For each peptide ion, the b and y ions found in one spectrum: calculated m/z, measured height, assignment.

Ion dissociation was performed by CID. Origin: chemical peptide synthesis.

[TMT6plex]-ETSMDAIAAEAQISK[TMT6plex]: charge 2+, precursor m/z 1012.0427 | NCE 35
359.213 5 b1
376.276 13 y1
460.260 6 b2
463.308 20 y2
547.292 6 b3
576.392 12 y3
678.333 7 b4
704.450 10 y4
738.900 1 y12 2+
775.488 33 y5
793.360 100 b5
864.397 43 b6
904.530 19 y6
975.567 34 y7
977.481 48 b7
1046.604 52 y8
1048.518 32 b8
1119.555 20 b9
1159.688 16 y9
1230.725 63 y10
1248.598 24 b10
1319.635 10 b11
1345.752 11 y11
1447.694 12 b12
1476.793 5 y12
1560.778 10 b13
1563.825 6 y13
1647.810 4 b14
1664.873 7 y14

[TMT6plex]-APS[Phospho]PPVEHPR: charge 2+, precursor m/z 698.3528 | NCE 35
272.172 5 y2
301.207 23 b1
409.231 10 y3
416.227 2 y7 2+
499.726 3 y8 2+
538.273 3 y4
548.253 1 y9 2+
565.258 8 b3
611.297 1 b9 2+
637.342 3 y5
662.311 3 b4
734.394 1 y6
831.447 100 y7
987.475 9 b7
998.445 14 y8
1095.498 17 y9
1124.534 13 b8
1221.587 16 b9

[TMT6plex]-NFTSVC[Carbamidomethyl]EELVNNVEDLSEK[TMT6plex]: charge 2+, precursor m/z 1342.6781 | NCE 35
376.276 4 y1
491.282 11 b2
505.318 12 y2
592.350 45 y3
679.361 30 b4
688.367 1 y10 2+
705.434 82 y4
778.430 34 b5
820.461 32 y5
938.460 20 b6
949.504 32 y6
1047.017 2 y16 2+
1048.572 23 y7
1067.503 40 b7
1162.615 32 y8
1196.546 79 b8
1276.658 100 y9
1309.630 70 b9
1375.727 41 y10
1408.698 67 b10
1488.811 37 y11
1522.741 23 b11
1617.853 23 y12
1636.784 15 b12
1735.852 19 b13
1746.896 11 y13
1864.895 13 b14
1906.927 31 y14
1979.922 37 b15

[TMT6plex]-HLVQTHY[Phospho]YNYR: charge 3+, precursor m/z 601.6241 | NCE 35
175.119 13 y1
226.616 4 y3 2+
240.660 2 b2 2+
290.194 4 b3 2+
308.148 1 y4 2+
338.182 81 y2
354.224 19 b4 2+
367.229 30 b1
404.748 5 b5 2+
429.663 21 y5 2+
452.225 19 y3
473.277 100 b6 2+
480.313 48 b2
498.192 60 y6 2+
548.716 87 y7 2+
594.792 33 b7 2+
612.745 6 y8 2+
615.289 51 y4
662.280 18 y9 2+
676.323 22 b8 2+
707.440 57 b4
808.488 41 b5
814.877 61 b10 2+
858.318 83 y5
945.547 5 b6
995.377 28 y6
1096.425 15 y7
1224.483 1 y8
1323.552 2 y9

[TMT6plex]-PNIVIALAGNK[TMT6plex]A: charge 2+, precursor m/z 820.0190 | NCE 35
441.266 2 b2
447.313 2 y2
543.348 1 y9 2+
554.350 4 b3
561.356 2 y3
599.890 2 y10 2+
618.377 7 y4
653.418 8 b4
656.911 2 y11 2+
689.414 7 y5
766.502 18 b5
775.495 100 b11 2+
802.498 18 y6
837.540 5 b6
873.536 5 y7
950.624 5 b7
986.620 8 y8
1021.661 15 b8
1078.682 2 b9
1085.688 5 y9
1192.725 2 b10

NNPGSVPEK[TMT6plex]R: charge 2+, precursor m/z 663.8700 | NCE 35
229.093 2 b2
429.274 2 y5 2+
472.790 2 y6 2+
501.301 1 y7 2+
532.377 18 y2
549.827 100 y8 2+
569.268 3 b6
576.814 1 b9 2+
606.849 12 y9 2+
758.472 24 y4
857.541 4 y5
944.573 4 y6
1001.594 3 y7
1098.647 12 y8
1152.621 3 b9

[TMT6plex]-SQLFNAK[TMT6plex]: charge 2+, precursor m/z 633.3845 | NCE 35
317.202 27 b1
354.716 2 y4 2+
376.276 62 y1
445.261 67 b2
447.313 44 y2
475.287 4 y6 2+
558.345 71 b3
561.356 74 y3
705.413 41 b4
708.424 100 y4
819.456 41 b5
821.508 49 y5
890.493 34 b6
949.567 31 y6

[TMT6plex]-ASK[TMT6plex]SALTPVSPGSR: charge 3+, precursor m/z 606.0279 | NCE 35
175.119 2 y1
301.207 6 b1
319.172 1 y3
350.193 5 y7 2+
373.252 13 b3 2+
388.239 3 b2
400.717 5 y8 2+
416.225 32 y4
452.287 54 b5 2+
503.257 14 y5
508.829 100 b6 2+
536.293 1 y11 2+
559.353 94 b7 2+
602.326 1 y6
607.879 1 b8 2+
657.413 43 b9 2+
699.378 86 y7
700.929 69 b10 2+
714.922 6 y12 2+
745.497 1 b3
749.456 1 b11 2+
758.438 24 y13 2+
777.966 7 b12 2+
800.426 28 y8
821.482 23 b13 2+
832.529 60 b4
903.566 3 b5
913.510 15 y9
984.547 4 y10
1016.650 4 b6
1071.579 5 y11
1117.698 7 b7

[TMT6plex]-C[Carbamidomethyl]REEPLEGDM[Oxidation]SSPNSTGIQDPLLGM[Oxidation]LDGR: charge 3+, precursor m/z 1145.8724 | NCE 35
507.766 3 b6 2+
572.287 8 b7 2+
600.798 5 b8 2+
658.311 31 b9 2+
664.308 6 y6
675.345 5 b3
731.829 3 b10 2+
775.345 5 b11 2+
777.392 6 y7
794.904 2 y15 2+
804.387 10 b4
818.861 3 b12 2+
867.387 5 b13 2+
890.476 2 y8
900.451 5 y17 2+
901.440 3 b5
924.409 15 b14 2+
943.967 3 y18 2+
967.925 2 b15 2+
987.529 90 y9
1014.524 15 b6
1018.449 10 b16 2+
1046.959 6 b17 2+
1102.556 11 y10
1103.501 68 b18 2+
1118.515 40 y21 2+
1167.531 8 b19 2+
1200.588 3 b8
1211.547 3 y23 2+
1225.044 100 b20 2+
1230.615 6 y11
1268.089 3 y24 2+
1315.615 15 b9
1316.615 13 y25 2+
1330.113 11 b22 2+
1343.699 5 y12
1386.655 13 b23 2+
1400.720 13 y13
1415.165 3 b24 2+
1445.658 10 y27 2+
1462.650 2 b10
1488.683 8 b25 2+
1501.768 3 y14
1523.708 3 y28 2+
1545.225 3 b26 2+
1549.682 3 b11
1588.800 5 y15
1602.738 48 b27 2+
1631.249 5 b28 2+
1636.714 6 b12
1799.896 6 y17

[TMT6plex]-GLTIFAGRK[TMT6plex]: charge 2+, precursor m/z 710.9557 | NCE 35
287.192 20 b1
330.721 2 y4 2+
376.276 100 y1
400.276 32 b2
460.798 4 y6 2+
501.323 38 b3
511.321 6 y7 2+
523.321 38 b8 2+
532.377 90 y2
567.863 8 y8 2+
589.398 26 y3
614.407 44 b4
660.435 72 y4
761.476 20 b5
807.504 48 y5
832.513 26 b6
889.534 10 b7
920.588 26 y6
1021.636 64 y7
1045.636 54 b8
1134.720 16 y8

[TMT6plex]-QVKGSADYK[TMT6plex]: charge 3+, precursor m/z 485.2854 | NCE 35
270.173 4 y2 2+
293.200 1 b3 2+
321.710 8 b4 2+
327.687 6 y3 2+
358.229 13 b1
363.205 3 y4 2+
376.276 73 y1
400.745 8 b6 2+
406.721 20 y5 2+
435.232 10 y6 2+
457.297 68 b2
458.258 100 b7 2+
499.279 6 y7 2+
539.339 82 y2
548.814 14 y8 2+
585.392 23 b3
642.414 8 b4
654.366 45 y3
725.403 14 y4
729.446 3 b5
800.483 1 b6
812.435 10 y5
869.457 7 y6